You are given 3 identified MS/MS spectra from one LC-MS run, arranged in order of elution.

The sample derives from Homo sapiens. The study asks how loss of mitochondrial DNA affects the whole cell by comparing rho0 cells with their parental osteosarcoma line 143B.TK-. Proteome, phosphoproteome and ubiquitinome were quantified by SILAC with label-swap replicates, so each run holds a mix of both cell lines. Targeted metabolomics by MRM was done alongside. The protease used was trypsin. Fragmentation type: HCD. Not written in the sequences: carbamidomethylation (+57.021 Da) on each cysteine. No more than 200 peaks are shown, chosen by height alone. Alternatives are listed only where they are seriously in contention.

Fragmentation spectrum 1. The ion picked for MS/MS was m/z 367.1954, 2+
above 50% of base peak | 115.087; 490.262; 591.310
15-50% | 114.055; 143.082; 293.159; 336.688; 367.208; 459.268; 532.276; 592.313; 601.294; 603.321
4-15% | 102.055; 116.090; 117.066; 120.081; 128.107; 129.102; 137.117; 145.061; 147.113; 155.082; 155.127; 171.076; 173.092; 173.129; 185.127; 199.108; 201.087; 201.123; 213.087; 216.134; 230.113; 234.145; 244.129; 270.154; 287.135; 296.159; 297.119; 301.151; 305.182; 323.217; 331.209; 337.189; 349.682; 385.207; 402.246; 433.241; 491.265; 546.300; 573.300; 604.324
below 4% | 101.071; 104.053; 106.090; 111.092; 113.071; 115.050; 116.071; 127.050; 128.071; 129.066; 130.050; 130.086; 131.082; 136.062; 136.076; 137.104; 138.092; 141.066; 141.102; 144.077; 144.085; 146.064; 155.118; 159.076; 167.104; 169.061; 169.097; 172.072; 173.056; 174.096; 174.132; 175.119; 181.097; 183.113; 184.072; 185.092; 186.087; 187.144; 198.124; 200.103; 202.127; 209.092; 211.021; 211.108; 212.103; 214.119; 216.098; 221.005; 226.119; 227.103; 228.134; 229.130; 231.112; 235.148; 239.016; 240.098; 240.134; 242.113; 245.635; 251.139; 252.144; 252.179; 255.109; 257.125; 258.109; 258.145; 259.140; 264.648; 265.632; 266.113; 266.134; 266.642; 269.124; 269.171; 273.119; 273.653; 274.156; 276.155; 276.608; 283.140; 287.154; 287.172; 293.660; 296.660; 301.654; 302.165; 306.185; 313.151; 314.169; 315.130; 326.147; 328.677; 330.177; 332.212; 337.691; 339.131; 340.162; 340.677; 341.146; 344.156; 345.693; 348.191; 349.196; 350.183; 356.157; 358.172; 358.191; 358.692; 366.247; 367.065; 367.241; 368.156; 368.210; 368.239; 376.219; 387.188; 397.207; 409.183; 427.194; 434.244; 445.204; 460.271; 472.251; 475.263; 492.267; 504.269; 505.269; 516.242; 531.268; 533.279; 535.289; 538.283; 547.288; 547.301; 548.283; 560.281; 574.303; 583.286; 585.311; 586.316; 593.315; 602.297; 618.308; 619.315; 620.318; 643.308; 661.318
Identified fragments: 147.113 [y1+ +K], 234.145 [y2+ +S], 305.182 [y3+ +A], 376.219 [y4+ +A], 433.241 [y5+ +G], 490.262 [y6+ +G], 245.635 [y6++], 591.310 [y7+ +T], 296.159 [y7++], 143.082 [b1+ +(+43.01)-V], 244.129 [b2+ +T], 301.151 [b3+ +G], 358.172 [b4+ +G], 129.102 [y1-H2O+], 130.086 [y1-NH3+], 287.172 [y3-H2O+], 472.251 [y6-H2O+], 573.300 [y7-H2O+], 287.154 [y7-H2O++], 226.119 [b2-H2O+], 283.140 [b3-H2O+], 340.162 [b4-H2O+], 115.087 [a1+], 216.134 [a2+], 330.177 [a4+], 358.191 [parent-H2O++], 101.071 [int(GA-CO)], 115.050 [int(GG)], 129.066 [int(GA)], 131.082 [int(TG-CO)], 141.066 [int(TG-H2O)], 159.076 [int(TG)], 186.087 [int(GGA)], 200.103 [int(GAA)], 212.103 [int(AAS-H2O)], 216.098 [int(TGG)], 230.113 [int(AAS)], 257.125 [int(GGAA)], 287.135 [int(TGGA)], 116.090 [a1+ 13C], 144.085 [b1+ 13C], 235.148 [y2+ 13C], 296.660 [y7++ 13C], 306.185 [y3+ 13C], 358.692 [parent-H2O++ 13C], 434.244 [y5+ 13C], 491.265 [y6+ 13C], 492.267 [y6+ 13C2], 574.303 [y7-H2O+ 13C], 592.313 [y7+ 13C], 593.315 [y7+ 13C2]
Shortlist: {"(+43.01)-VTGGAASK": 0.99}
Elemental formula: C29H52N10O12; Explained intensity: 49%; Protein match: Large ribosomal subunit protein uL29 (RPL35, P42766); Stretches of unproven order: none

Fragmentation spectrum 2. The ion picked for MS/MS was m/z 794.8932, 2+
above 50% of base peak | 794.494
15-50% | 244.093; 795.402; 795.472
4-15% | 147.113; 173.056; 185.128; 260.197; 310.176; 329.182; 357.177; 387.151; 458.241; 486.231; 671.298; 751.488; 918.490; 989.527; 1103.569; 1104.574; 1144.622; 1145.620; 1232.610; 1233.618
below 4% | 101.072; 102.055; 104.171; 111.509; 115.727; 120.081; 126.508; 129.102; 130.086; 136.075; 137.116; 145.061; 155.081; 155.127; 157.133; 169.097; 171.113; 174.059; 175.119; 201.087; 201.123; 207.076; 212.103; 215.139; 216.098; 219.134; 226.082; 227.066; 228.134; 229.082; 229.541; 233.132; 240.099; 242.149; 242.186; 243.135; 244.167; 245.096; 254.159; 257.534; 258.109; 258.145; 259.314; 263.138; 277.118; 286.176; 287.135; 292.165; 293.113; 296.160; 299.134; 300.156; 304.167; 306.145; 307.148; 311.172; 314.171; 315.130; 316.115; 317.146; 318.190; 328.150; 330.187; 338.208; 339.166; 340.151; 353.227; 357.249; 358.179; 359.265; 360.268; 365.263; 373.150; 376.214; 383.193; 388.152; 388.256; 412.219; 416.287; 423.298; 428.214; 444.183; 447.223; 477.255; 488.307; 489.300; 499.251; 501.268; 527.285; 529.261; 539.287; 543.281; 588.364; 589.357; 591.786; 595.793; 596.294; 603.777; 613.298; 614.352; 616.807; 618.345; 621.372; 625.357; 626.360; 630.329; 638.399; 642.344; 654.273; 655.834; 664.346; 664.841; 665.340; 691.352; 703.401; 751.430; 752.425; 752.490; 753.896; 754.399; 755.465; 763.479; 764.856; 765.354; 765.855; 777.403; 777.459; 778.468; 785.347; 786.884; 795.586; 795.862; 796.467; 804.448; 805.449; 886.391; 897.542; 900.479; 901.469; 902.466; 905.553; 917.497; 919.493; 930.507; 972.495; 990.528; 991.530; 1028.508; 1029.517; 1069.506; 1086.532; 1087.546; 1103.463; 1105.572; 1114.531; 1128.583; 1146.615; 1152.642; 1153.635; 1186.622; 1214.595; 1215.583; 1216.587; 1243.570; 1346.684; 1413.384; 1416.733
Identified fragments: 147.113 [y1+ +K], 260.197 [y2+ +L], 359.265 [y3+ +V], 488.307 [y4+ +E], 589.357 [y5+ +T], 703.401 [y6+ +N], 804.448 [y7+ +T], 918.490 [y8+ +N], 989.527 [y9+ +A], 1103.569 [y10+ +N], 1232.610 [y11+ +E], 616.807 [y11++], 1416.733 [y13+ +AL], 173.056 [b1+ +(+43.01)-E], 244.093 [b2+ +A], 357.177 [b3+ +L], 671.298 [b6+ +ENA], 785.347 [b7+ +N], 886.391 [b8+ +T], 129.102 [y1-H2O+], 130.086 [y1-NH3+], 242.186 [y2-H2O+], 900.479 [y8-H2O+], 901.469 [y8-NH3+], 972.495 [y9-NH3+], 543.281 [y10-H2O++], 1214.595 [y11-H2O+], 1215.583 [y11-NH3+], 664.346 [y12-H2O++], 664.841 [y12-NH3++], 226.082 [b2-H2O+], 339.166 [b3-H2O+], 654.273 [b6-NH3+], 145.061 [a1+], 216.098 [a2+], 329.182 [a3+], 157.133 [int(AL-CO)], 185.128 [int(AL)], 215.139 [int(LE-CO)], 243.135 [int(LE)], 287.135 [int(ANT)], 296.160 [int(ALE-H2O)], 299.134 [int(TNT-H2O)], 314.171 [int(ALE)], 315.130 [int(ENA)], 317.146 [int(TNT)], 428.214 [int(ALEN)], 102.055 [imm(E)], 174.059 [b1+ 13C], 245.096 [b2+ 13C], 330.187 [a3+ 13C], 358.179 [b3+ 13C], 360.268 [y3+ 13C], 665.340 [y12-NH3++ 13C], 805.449 [y7+ 13C], 902.466 [y8-NH3+ 13C], 919.493 [y8+ 13C], 990.528 [y9+ 13C], 991.530 [y9+ 13C2], 1104.574 [y10+ 13C], 1105.572 [y10+ 13C2], 1216.587 [y11-NH3+ 13C], 1233.618 [y11+ 13C]
Shortlist: {"(+43.01)-EALENANTNTEVLK": 0.99}
Elemental formula: C65H109N19O27; Explained intensity: 36%; Protein match: Charged multivesicular body protein 4b (CHMP4B, Q9H444); Stretches of unproven order: none

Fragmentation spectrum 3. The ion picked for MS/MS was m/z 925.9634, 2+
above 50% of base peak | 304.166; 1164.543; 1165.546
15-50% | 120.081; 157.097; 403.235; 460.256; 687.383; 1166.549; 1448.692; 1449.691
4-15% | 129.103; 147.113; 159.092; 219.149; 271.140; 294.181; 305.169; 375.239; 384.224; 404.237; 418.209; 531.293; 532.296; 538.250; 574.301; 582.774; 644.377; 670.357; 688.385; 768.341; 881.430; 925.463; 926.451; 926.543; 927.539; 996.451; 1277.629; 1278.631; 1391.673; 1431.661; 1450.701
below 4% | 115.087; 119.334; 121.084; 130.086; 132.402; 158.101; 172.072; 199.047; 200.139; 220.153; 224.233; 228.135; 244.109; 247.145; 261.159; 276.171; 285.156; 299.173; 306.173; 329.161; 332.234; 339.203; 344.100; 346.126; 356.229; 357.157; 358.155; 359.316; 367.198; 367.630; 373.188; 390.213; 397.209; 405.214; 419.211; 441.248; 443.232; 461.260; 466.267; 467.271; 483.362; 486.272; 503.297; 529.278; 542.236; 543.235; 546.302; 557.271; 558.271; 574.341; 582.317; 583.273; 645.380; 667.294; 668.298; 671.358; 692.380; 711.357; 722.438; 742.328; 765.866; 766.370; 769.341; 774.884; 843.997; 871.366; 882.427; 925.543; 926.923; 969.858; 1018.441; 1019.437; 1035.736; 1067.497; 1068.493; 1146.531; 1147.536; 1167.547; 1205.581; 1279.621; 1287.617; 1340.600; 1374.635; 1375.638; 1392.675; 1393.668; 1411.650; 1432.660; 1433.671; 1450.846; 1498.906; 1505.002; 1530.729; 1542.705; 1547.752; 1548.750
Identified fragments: 147.113 [y1+ +K], 294.181 [y2+ +F], 538.250 [y4+ +DE], 667.294 [y5+ +E], 768.341 [y6+ +T], 881.430 [y7+ +I], 996.451 [y8+ +D], 1067.497 [y9+ +A], 1164.543 [y10+ +P], 582.774 [y10++], 1277.629 [y11+ +L], 1391.673 [y12+ +N], 1448.692 [y13+ +G], 1547.752 [y14+ +V], 157.097 [b1+ +(+43.01)-L], 304.166 [b2+ +F], 403.235 [b3+ +V], 460.256 [b4+ +G], 574.301 [b5+ +N], 687.383 [b6+ +L], 130.086 [y1-NH3+], 405.214 [y3-H2O+], 1146.531 [y10-H2O+], 1374.635 [y12-NH3+], 1431.661 [y13-NH3+], 1530.729 [y14-NH3+], 765.866 [y14-NH3++], 557.271 [b5-NH3+], 670.357 [b6-NH3+], 129.103 [a1+], 276.171 [a2+], 375.239 [a3+], 546.302 [a5+], 172.072 [int(GN)], 200.139 [int(NL-CO)], 219.149 [int(FV-CO)], 228.135 [int(NL)], 247.145 [int(FV)], 271.140 [int(VGN)], 285.156 [int(GNL)], 346.126 [int(TED)], 384.224 [int(VGNL)], 397.209 [int(LPAD)], 418.209 [int(FVGN)], 120.081 [imm(F)], 121.084 [imm(F) 13C], 158.101 [b1+ 13C], 220.153 [int(FV-CO) 13C], 305.169 [b2+ 13C], 306.173 [b2+ 13C2], 404.237 [b3+ 13C], 419.211 [int(FVGN) 13C], 461.260 [b4+ 13C], 583.273 [y10++ 13C], 668.298 [y5+ 13C], 671.358 [b6-NH3+ 13C], 688.385 [b6+ 13C], 766.370 [y14-NH3++ 13C], 769.341 [y6+ 13C], 882.427 [y7+ 13C], 1068.493 [y9+ 13C], 1147.536 [y10-H2O+ 13C], 1165.546 [y10+ 13C], 1166.549 [y10+ 13C2], 1167.547 [y10+ 13C3], 1278.631 [y11+ 13C], 1375.638 [y12-NH3+ 13C], 1392.675 [y12+ 13C], 1393.668 [y12+ 13C2], 1432.660 [y13-NH3+ 13C], 1433.671 [y13-NH3+ 13C2], 1449.691 [y13+ 13C], 1450.701 [y13+ 13C2], 1548.750 [y14+ 13C]
Shortlist: {"(+43.01)-LFVGNLPADITEDEFK": 0.99}
Elemental formula: C84H127N19O28; Explained intensity: 84%; Protein match: Splicing factor, proline- and glutamine-rich (SFPQ, P23246); Stretches of unproven order: D13-E14